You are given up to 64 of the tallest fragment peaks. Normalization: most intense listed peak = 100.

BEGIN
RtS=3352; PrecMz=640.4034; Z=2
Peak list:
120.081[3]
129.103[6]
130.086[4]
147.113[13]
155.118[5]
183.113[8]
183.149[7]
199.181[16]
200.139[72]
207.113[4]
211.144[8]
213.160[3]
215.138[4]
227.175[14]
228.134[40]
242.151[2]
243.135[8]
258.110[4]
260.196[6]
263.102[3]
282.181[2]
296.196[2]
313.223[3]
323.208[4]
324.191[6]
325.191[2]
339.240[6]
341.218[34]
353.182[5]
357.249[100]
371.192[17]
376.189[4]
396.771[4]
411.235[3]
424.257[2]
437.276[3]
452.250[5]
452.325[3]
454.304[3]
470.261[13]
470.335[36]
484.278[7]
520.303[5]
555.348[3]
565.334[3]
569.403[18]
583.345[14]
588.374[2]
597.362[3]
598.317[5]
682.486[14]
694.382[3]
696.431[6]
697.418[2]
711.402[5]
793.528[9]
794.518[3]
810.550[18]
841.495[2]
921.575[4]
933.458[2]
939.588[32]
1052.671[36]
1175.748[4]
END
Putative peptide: NLLEQIVLPLK (very high, 99%)
Mods: none
Elemental formula: C60H106N14O16
Calculated mass: 1278.7911 Da
Bond coverage: 9 of 10
Observed mass: 1278.792 Da
Stretches of unproven order: N1-L2
Annotation:
m/z 147.113: y1 +K
m/z 260.196: y2 +L
m/z 357.249: y3 +P
m/z 470.335: y4 +L
m/z 569.403: y5 +V
m/z 682.486: y6 +I
m/z 810.550: y7 +Q
m/z 939.588: y8 +E
m/z 1052.671: y9 +L
m/z 228.134: b2 +NL
m/z 341.218: b3 +L
m/z 470.261: b4 +E
m/z 598.317: b5 +Q
m/z 711.402: b6 +I
m/z 129.103: y1-H2O
m/z 130.086: y1-NH3
m/z 339.240: y3-H2O
m/z 452.325: y4-H2O
m/z 921.575: y8-H2O
m/z 323.208: b3-H2O
m/z 324.191: b3-NH3
m/z 452.250: b4-H2O
m/z 694.382: b6-NH3
m/z 200.139: a2
m/z 313.223: a3
m/z 183.149: int(LP-CO)
m/z 199.181: int(LL-CO)
m/z 211.144: int(LP)
m/z 213.160: int(IV)
m/z 215.138: int(LE-CO)
m/z 227.175: int(LL)
m/z 242.151: int(QI)
m/z 243.135: int(LE)
m/z 258.110: int(EQ)
m/z 353.182: int(LEQ-H2O)
m/z 371.192: int(LEQ)
m/z 454.304: int(QIVL)
m/z 484.278: int(LLEQ)

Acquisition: Sample details: run type: standard. Peptides were fragmented with HCD. The peptides are synthetic standards.